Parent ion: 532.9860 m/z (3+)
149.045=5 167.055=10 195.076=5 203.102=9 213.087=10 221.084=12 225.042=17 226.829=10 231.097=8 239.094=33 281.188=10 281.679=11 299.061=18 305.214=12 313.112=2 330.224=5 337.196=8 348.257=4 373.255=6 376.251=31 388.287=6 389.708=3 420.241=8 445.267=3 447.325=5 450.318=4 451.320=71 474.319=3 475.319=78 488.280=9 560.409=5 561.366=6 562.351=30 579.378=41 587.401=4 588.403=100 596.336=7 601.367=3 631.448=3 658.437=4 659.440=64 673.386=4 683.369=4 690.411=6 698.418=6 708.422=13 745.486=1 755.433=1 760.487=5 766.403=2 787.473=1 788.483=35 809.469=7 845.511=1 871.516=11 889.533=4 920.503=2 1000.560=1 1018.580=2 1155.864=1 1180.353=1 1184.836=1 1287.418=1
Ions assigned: y1 (451.320); y2 (579.378); y3 (708.422); y4 (809.469); b1 (376.251); b2 (475.319); b3 (588.403); b4 (659.440); b5 (788.483); b6 (889.533); b7 (1018.580); y2-H2O (561.366); y2-NH3 (562.351); y2-NH3²⁺ (281.679); y3-H2O (690.411); y5-H2O (920.503); b6-H2O (871.516); b7-H2O (1000.560); a1 (348.257); a2 (447.325); a3 (560.409); a4 (631.448); a5 (760.487); internal ET-CO (203.102); internal ET-H2O (213.087); internal ET (231.097); intact tag (305.214)
Assignment: [+304.2071]-AVLAETEQK[+304.2071]
Match probability: 0.99
Close rivals: none
Mods: a TMTpro tag on the N-terminus and a TMTpro tag on K9
Formula: C58[13C]14H123N13[15N]4O22
Calculated mass: 1595.9380 Da
Mass error: -1.1 ppm
Backbone bonds with an ion: 8 of 8
Observed mass: 1595.936 Da
Order taken from the database: none

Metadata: The peptides come from proteins digested with trypsin. Spectra from Orbitrap Fusion Lumos.